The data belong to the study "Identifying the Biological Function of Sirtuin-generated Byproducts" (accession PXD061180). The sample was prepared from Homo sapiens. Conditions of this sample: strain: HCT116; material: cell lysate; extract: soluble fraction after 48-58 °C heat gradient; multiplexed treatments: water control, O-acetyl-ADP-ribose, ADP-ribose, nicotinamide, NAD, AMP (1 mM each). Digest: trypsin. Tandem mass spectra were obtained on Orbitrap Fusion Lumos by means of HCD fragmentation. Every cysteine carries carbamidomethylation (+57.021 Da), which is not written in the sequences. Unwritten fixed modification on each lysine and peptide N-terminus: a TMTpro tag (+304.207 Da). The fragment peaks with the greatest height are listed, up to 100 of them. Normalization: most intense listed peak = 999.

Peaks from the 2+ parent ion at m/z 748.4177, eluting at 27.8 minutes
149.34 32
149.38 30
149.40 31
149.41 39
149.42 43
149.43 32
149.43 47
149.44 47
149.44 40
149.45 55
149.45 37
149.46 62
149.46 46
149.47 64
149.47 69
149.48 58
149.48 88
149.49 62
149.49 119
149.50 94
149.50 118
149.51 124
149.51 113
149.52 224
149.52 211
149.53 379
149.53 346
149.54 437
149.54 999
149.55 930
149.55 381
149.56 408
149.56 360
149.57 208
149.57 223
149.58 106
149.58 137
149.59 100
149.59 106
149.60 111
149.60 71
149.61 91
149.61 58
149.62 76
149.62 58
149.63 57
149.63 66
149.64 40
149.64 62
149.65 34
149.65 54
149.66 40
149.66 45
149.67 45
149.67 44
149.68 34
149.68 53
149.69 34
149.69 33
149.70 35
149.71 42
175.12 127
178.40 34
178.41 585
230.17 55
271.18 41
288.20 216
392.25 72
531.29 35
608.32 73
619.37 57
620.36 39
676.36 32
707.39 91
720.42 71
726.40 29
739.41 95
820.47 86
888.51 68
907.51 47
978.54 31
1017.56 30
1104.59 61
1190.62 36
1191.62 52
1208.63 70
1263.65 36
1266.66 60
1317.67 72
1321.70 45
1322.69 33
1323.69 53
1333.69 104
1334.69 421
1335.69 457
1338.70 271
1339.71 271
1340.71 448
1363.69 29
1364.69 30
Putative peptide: SSEVLSATELR (0.90)
Modifications: only the fixed ones; Elemental formula: C57[13C]7H111N15[15N]2O23; Mass error: -0.4 ppm; Matched intensity: 10%; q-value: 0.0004; Source protein: Kazrin (KAZN, Q674X7); Neutral mass: 1494.821 Da; Stretches of unproven order: T8-E9
Peak assignments: 175.12 = y1, 271.18 = y2-NH3, 288.20 = y2, 392.25 = b1, 608.32 = b3, 676.36 = y6, 707.39 = b4, 739.41 = precursor-H2O++, 820.47 = b5, 888.51 = y8, 907.51 = b6, 978.54 = b7, 1017.56 = y9, 1104.59 = y10, 1190.62 = b9-H2O, 1191.62 = b9-H2O iso1, 1208.63 = b9